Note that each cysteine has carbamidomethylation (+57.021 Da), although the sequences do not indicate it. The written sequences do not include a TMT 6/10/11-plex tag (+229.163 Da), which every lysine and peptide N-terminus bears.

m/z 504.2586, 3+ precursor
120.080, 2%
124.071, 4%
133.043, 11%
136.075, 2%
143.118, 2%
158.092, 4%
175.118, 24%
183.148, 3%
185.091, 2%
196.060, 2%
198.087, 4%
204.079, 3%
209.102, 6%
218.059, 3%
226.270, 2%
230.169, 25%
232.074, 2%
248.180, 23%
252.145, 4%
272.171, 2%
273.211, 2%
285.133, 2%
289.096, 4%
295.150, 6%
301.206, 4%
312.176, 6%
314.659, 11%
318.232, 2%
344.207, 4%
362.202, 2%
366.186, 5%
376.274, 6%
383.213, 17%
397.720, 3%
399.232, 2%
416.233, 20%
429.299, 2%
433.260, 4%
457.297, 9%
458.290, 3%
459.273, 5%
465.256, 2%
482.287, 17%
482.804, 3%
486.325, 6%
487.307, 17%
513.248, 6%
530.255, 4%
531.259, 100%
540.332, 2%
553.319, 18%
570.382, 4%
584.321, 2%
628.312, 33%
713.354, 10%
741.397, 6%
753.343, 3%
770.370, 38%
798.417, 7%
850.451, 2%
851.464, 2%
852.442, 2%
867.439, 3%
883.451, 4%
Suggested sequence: ADDPLGCAVAHR
Confidence: almost certain
Molecular formula: C60[13C]4H104N19[15N]O20S
Share of listed intensity explained: 71%
Bond coverage: 11 of 11
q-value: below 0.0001
Species: Homo sapiens
Peak assignments: 175.118 = y1, 312.176 = y2, 383.213 = y3, 482.287 = y4, 553.319 = y5, 713.354 = y6, 770.370 = y7, 883.451 = y8, 301.206 = b1, 416.233 = b2, 531.259 = b3, 628.312 = b4, 741.397 = b5, 798.417 = b6, 158.092 = y1-17, 295.150 = y2-17, 366.186 = y3-17, 465.256 = y4-17, 753.343 = y7-17, 513.248 = b3-18, 273.211 = a1, 204.079 = internal-CA-28, 209.102 = internal-AH, 218.059 = internal-GC, 232.074 = internal-CA, 289.096 = internal-GCA, 133.043 = imm(C(cam)), 230.169 = cleaved tag

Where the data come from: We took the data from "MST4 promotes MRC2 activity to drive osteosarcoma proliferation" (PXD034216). Derived from Homo sapiens. The sample: strain: SaOS-2; material: osteosarcoma cells; tmt mix: MST4 overexpression and empty vector control, three replicates each. Cleaved with trypsin. Acquired on Orbitrap Fusion with HCD.